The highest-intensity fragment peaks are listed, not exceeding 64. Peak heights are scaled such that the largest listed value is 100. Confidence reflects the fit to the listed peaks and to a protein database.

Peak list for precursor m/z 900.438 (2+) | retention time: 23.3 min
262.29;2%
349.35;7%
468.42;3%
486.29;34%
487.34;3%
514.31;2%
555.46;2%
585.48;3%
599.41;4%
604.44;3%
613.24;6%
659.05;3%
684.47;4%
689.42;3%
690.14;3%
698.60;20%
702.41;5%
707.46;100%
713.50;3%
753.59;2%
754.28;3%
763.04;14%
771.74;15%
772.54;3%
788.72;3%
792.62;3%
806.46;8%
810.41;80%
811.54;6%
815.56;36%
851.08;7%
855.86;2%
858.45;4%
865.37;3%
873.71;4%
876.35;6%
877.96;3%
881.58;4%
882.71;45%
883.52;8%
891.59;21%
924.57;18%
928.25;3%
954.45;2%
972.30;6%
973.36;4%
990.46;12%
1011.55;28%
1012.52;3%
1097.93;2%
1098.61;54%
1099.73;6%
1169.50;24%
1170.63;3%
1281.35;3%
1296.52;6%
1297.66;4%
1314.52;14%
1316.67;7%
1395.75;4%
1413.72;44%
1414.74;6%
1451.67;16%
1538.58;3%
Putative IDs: {"VASEPFASSNPNIHSSR": "99%"}
Modified residues: none
Chemical formula: C76H118N24O27
Cleavages seen: 15 of 16
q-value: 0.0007
Neutral mass: 1798.861 Da
Termini: one end was not made by the enzyme
Explained peaks: y2 262.29, y3 349.35, y4 486.29, y4 13C 487.34, y11++ 585.48, y5 599.41, b6-H2O 613.24, y12++ 659.05, b7-H2O 684.47, y13-H2O++ 698.60, b7 702.41, y13++ 707.46, y6 713.50, y14-H2O++ 763.04, y14++ 771.74, y7 810.41, y7 13C 811.54, y15++ 815.56, y16++ 851.08, b9-H2O 858.45, b9 876.35, prec-H2O++ 891.59, y8 924.57, b10 990.46, y9 1011.55, y9 13C 1012.52, y10 1098.61, y10 13C 1099.73, y11 1169.50, y11 13C 1170.63, b13 1314.52, y12 1316.67, y13-H2O 1395.75, y13 1413.72, y13 13C 1414.74, b14 1451.67

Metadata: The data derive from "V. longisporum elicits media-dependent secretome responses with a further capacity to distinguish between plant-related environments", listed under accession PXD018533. This one is from Verticillium longisporum. Enzymatic digestion was performed using trypsin. Instrument: LTQ Orbitrap Velos; fragmentation: CID. Fragment m/z values are accurate only to about 0.5.